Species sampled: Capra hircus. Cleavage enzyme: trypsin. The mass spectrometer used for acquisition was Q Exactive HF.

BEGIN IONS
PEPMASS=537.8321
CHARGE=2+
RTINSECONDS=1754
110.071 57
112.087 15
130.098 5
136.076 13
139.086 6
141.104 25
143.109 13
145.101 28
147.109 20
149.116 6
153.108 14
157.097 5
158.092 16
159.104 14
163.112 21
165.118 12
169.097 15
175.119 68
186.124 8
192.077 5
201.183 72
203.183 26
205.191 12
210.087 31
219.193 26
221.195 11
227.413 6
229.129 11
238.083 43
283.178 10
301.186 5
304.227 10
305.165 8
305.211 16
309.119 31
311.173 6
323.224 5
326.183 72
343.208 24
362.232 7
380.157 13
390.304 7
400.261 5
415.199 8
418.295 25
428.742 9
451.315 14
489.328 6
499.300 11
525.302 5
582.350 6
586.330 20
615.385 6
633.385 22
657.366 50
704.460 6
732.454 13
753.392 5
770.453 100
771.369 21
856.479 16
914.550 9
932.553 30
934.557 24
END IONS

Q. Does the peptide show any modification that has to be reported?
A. Yes, it has an iTRAQ 8-plex tag on the N-terminus.

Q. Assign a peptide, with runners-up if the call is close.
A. [iTRAQ8plex]-LASGVPAR
Estimated confidence: 99%
Next best: none in contention

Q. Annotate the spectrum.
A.
112.087 R-17 immonium
158.092 y1-17
175.119 y1
229.129 y2-17
305.211 cleaved tag
326.183 y3-17
343.208 y3
390.304 a1
418.295 b1
489.328 b2
499.300 y5
586.330 y6
633.385 b4
657.366 y7
704.460 a5
732.454 b5

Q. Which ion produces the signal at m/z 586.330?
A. What appears at m/z 586.330 is y6, namely the last 6 residues (SGVPAR), charge 1+.

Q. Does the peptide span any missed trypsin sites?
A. No.